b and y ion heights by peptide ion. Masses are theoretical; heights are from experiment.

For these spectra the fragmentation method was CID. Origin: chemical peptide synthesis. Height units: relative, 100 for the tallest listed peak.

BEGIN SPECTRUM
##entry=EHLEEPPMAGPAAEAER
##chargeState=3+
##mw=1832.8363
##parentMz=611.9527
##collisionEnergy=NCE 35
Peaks
304.162: 4 [y2]
368.169: 3 [b6²⁺]
372.188: 95 [y7²⁺]
375.199: 10 [y3]
400.698: 51 [y8²⁺]
416.695: 15 [b7²⁺]
436.217: 29 [y9²⁺]
482.216: 27 [b8²⁺]
504.241: 28 [y4]
509.235: 17 [b4]
517.734: 86 [b9²⁺]
546.245: 100 [b10²⁺]
550.264: 7 [y11²⁺]
575.278: 28 [y5]
594.771: 7 [b11²⁺]
598.790: 37 [y12²⁺]
630.290: 17 [b12²⁺]
638.278: 19 [b5]
646.315: 13 [y6]
663.311: 1 [y13²⁺]
665.808: 43 [b13²⁺]
730.330: 17 [b14²⁺]
735.331: 6 [b6]
743.368: 88 [y7]
765.848: 11 [b15²⁺]
784.375: 2 [y15²⁺]
800.390: 50 [y8]
830.370: 7 [b16²⁺]
871.427: 20 [y9]
963.424: 18 [b8]
1002.467: 2 [y10]
1034.461: 23 [b9]
1091.483: 35 [b10]
END SPECTRUM

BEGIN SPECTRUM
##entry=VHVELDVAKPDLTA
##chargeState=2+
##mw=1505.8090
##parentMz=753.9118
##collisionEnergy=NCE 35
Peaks
237.135: 29 [b2]
304.187: 1 [y3]
336.203: 30 [b3]
465.246: 18 [b4]
516.266: 61 [y5]
578.330: 32 [b5]
602.322: 8 [b11²⁺]
635.848: 2 [y12²⁺]
644.361: 61 [y6]
658.864: 17 [b12²⁺]
693.357: 41 [b6]
704.378: 29 [y13²⁺]
709.388: 82 [b13²⁺]
715.398: 45 [y7]
792.425: 62 [b7]
814.467: 30 [y8]
863.462: 100 [b8]
929.494: 42 [y9]
991.557: 53 [b9]
1042.578: 25 [y10]
1171.620: 40 [y11]
1203.637: 5 [b11]
1270.689: 58 [y12]
1316.721: 10 [b12]
END SPECTRUM

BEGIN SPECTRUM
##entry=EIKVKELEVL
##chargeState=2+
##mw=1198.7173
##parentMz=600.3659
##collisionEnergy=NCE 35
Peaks
231.170: 19 [y2]
243.134: 10 [b2]
299.700: 3 [b5²⁺]
360.213: 5 [y3]
371.229: 7 [b3]
420.763: 5 [b7²⁺]
470.297: 41 [b4]
473.297: 10 [y4]
479.303: 50 [y8²⁺]
485.284: 9 [b8²⁺]
534.819: 100 [b9²⁺]
535.845: 91 [y9²⁺]
727.435: 19 [b6]
730.435: 22 [y6]
829.503: 22 [y7]
840.519: 10 [b7]
957.598: 16 [y8]
969.562: 21 [b8]
1068.630: 7 [b9]
END SPECTRUM

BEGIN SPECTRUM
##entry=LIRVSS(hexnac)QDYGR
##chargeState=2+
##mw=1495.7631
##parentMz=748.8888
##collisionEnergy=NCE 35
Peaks
383.277: 3 [b3]
395.204: 79 [y3]
482.345: 1 [b4]
510.231: 2 [y4]
635.805: 3 [y9²⁺]
638.289: 10 [y5]
692.347: 1 [y10²⁺]
928.401: 1 [y6]
1015.433: 3 [y7]
1102.574: 100 [b8]
1114.501: 6 [y8]
1265.637: 1 [b9]
1322.659: 3 [b10]
END SPECTRUM

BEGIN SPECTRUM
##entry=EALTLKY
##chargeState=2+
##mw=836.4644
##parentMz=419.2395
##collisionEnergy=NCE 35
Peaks
182.081: 27 [y1]
201.087: 3 [b2]
310.176: 100 [y2]
314.171: 4 [b3]
319.200: 7 [y5²⁺]
328.703: 1 [b6²⁺]
423.260: 16 [y3]
524.308: 31 [y4]
528.303: 3 [b5]
637.392: 7 [y5]
656.398: 8 [b6]
END SPECTRUM

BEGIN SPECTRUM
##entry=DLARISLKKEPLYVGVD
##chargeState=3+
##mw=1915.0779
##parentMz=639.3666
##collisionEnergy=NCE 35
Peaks
229.118: 2 [b2]
233.113: 3 [y2]
290.135: 2 [y3]
328.690: 1 [b6²⁺]
385.232: 2 [b7²⁺]
389.203: 4 [y4]
456.257: 3 [b4]
513.327: 5 [b9²⁺]
552.266: 6 [y5]
569.341: 5 [b5]
574.322: 4 [y10²⁺]
577.848: 10 [b10²⁺]
626.375: 5 [b11²⁺]
630.864: 6 [y11²⁺]
656.373: 5 [b6]
665.350: 2 [y6]
674.380: 3 [y12²⁺]
682.917: 9 [b12²⁺]
730.922: 5 [y13²⁺]
762.403: 8 [y7]
764.448: 47 [b13²⁺]
769.457: 12 [b7]
808.972: 2 [y14²⁺]
813.983: 89 [b14²⁺]
842.493: 100 [b15²⁺]
844.491: 11 [y15²⁺]
891.446: 2 [y8]
892.027: 33 [b16²⁺]
897.552: 5 [b8]
901.033: 9 [y16²⁺]
1019.541: 1 [y9]
END SPECTRUM

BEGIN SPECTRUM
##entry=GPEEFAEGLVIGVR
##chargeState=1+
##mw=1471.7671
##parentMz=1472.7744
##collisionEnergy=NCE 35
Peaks
444.293: 3 [y4]
543.361: 4 [y5]
560.235: 3 [b5]
631.272: 4 [b6]
656.445: 5 [y6]
713.467: 100 [y7]
760.315: 4 [b7]
817.336: 4 [b8]
842.509: 5 [y8]
913.547: 9 [y9]
930.420: 9 [b9]
1029.489: 10 [b10]
1060.615: 89 [y10]
1142.573: 7 [b11]
1189.658: 90 [y11]
1199.594: 4 [b12]
1298.663: 7 [b13]
1318.700: 44 [y12]
1415.753: 10 [y13]
END SPECTRUM

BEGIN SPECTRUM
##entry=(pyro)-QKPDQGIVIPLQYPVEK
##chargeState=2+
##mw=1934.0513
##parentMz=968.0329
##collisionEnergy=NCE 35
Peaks
337.187: 2 [b3]
375.224: 3 [y3]
425.227: 2 [b8²⁺]
452.214: 50 [b4]
472.277: 82 [y4]
481.769: 2 [b9²⁺]
580.273: 11 [b5]
586.837: 1 [b11²⁺]
593.348: 10 [y10²⁺]
635.340: 45 [y5]
637.294: 7 [b6]
650.867: 1 [b12²⁺]
678.400: 2 [y12²⁺]
732.398: 16 [b13²⁺]
742.430: 6 [y13²⁺]
750.378: 35 [b7]
763.398: 10 [y6]
780.925: 2 [b14²⁺]
799.943: 4 [y14²⁺]
830.459: 1 [b15²⁺]
848.469: 78 [y15²⁺]
849.446: 69 [b8]
876.483: 9 [y7]
894.980: 2 [b16²⁺]
912.517: 1 [y16²⁺]
973.535: 72 [y8]
1059.583: 4 [b10]
1086.619: 100 [y9]
1172.667: 14 [b11]
1185.688: 88 [y10]
1298.772: 12 [y11]
1300.726: 26 [b12]
1355.793: 34 [y12]
1463.789: 37 [b13]
1483.852: 24 [y13]
1598.879: 2 [y14]
1659.911: 6 [b15]
1788.953: 5 [b16]
END SPECTRUM

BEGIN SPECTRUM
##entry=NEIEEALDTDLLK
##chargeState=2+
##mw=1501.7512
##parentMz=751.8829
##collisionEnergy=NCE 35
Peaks
244.093: 15 [b2]
260.197: 5 [y2]
357.177: 31 [b3]
373.281: 9 [y3]
409.237: 2 [y7²⁺]
444.755: 4 [y8²⁺]
486.219: 20 [b4]
488.308: 17 [y4]
509.277: 3 [y9²⁺]
573.798: 7 [y10²⁺]
589.356: 25 [y5]
615.262: 21 [b5]
630.340: 20 [y11²⁺]
686.299: 39 [b6]
694.861: 14 [y12²⁺]
704.383: 94 [y6]
799.383: 38 [b7]
817.467: 67 [y7]
888.504: 60 [y8]
914.410: 20 [b8]
1015.458: 19 [b9]
1017.546: 84 [y9]
1130.485: 9 [b10]
1146.589: 100 [y10]
1243.569: 17 [b11]
1259.673: 61 [y11]
1356.653: 30 [b12]
END SPECTRUM

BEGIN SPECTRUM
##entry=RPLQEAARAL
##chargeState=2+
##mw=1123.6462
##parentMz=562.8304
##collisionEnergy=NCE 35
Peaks
203.139: 5 [y2]
254.161: 11 [b2]
348.195: 3 [b6²⁺]
359.240: 3 [y3]
367.245: 4 [b3]
383.714: 6 [b7²⁺]
430.277: 3 [y4]
436.253: 2 [y8²⁺]
461.764: 100 [b8²⁺]
484.780: 9 [y9²⁺]
495.304: 8 [b4]
497.283: 93 [b9²⁺]
501.314: 43 [y5]
624.346: 37 [b5]
630.357: 8 [y6]
695.383: 19 [b6]
758.416: 16 [y7]
766.421: 25 [b7]
871.500: 17 [y8]
968.552: 49 [y9]
END SPECTRUM

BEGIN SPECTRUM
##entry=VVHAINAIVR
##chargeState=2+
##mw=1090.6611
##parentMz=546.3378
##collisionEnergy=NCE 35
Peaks
175.119: 4 [y1]
199.144: 1 [b2]
274.187: 1 [y2]
336.203: 12 [b3]
387.271: 2 [y3]
407.240: 7 [b4]
409.748: 1 [b8²⁺]
447.269: 100 [y8²⁺]
458.309: 2 [y4]
459.282: 2 [b9²⁺]
496.804: 7 [y9²⁺]
520.324: 6 [b5]
572.352: 8 [y5]
634.367: 1 [b6]
685.436: 12 [y6]
705.404: 2 [b7]
756.473: 21 [y7]
818.488: 1 [b8]
893.532: 6 [y8]
917.557: 4 [b9]
END SPECTRUM

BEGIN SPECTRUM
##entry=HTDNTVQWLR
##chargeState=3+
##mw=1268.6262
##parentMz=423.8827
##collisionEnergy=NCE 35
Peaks
175.119: 8 [y1]
237.645: 1 [y3²⁺]
285.119: 4 [b5²⁺]
288.203: 4 [y2]
301.674: 9 [y4²⁺]
334.654: 52 [b6²⁺]
351.208: 2 [y5²⁺]
398.683: 7 [b7²⁺]
401.732: 5 [y6²⁺]
474.282: 15 [y3]
491.723: 2 [b8²⁺]
548.265: 1 [b9²⁺]
569.231: 28 [b5]
602.341: 100 [y4]
668.300: 7 [b6]
END SPECTRUM

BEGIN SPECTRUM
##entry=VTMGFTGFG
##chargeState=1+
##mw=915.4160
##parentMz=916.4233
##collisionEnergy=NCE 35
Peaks
381.177: 7 [y4]
528.245: 7 [y5]
536.254: 21 [b5]
585.267: 12 [y6]
637.301: 21 [b6]
694.323: 30 [b7]
716.307: 44 [y7]
817.355: 4 [y8]
841.391: 100 [b8]
END SPECTRUM